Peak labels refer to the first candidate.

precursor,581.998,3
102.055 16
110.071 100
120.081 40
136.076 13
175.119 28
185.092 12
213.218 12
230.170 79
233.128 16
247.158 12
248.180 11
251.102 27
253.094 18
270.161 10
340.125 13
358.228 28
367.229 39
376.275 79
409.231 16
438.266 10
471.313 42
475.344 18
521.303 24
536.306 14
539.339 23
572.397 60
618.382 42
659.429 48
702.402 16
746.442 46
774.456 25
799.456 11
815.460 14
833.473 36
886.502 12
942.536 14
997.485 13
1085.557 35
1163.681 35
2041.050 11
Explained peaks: [(110.071, "imm. H"), (120.081, "imm. F"), (185.092, "int. SP"), (230.170, "intact tag"), (253.094, "int. HD"), (340.125, "int. SHD"), (358.228, "b(1)"), (376.275, "y(1)"), (471.313, "b(2)"), (475.344, "y(2)"), (572.397, "y(3)"), (618.382, "b(3)"), (659.429, "y(4)"), (746.442, "b(4)"), (774.456, "y(5)"), (815.460, "b(5)-H2O"), (833.473, "b(5)"), (1085.557, "b(7)")]
Sequence: (+229.16)-QLFQSHDSPVK(+229.16)
ID confidence: 0.99
PTMs: a TMT 6/10/11-plex tag on the N-terminus and a TMT 6/10/11-plex tag on K11 | Molecular formula: C73[13C]8H128N18[15N]2O22 | Theoretical neutral mass: 1742.9721 Da | Matched intensity: 66% | Cleavages seen: 10 of 10 | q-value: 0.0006 | Protein match: DmX-like protein 1 (DMXL1, Q9Y485) | Location: 2922-2932 | Precursor neutral mass: 1742.972 Da | Residues whose order the peaks leave open: none

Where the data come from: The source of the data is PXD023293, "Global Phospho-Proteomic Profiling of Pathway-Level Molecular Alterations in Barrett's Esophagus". The sample under study is from Homo sapiens. Conditions of this sample: material: esophageal biopsy; multiplexed: Barrett's esophagus, paired adjacent normal and non-Barrett's control biopsies. Proteins were cut into peptides with trypsin. Acquisition was done on Q Exactive HF-X. The software merged each recognised isotope cluster into one peak at charge 1.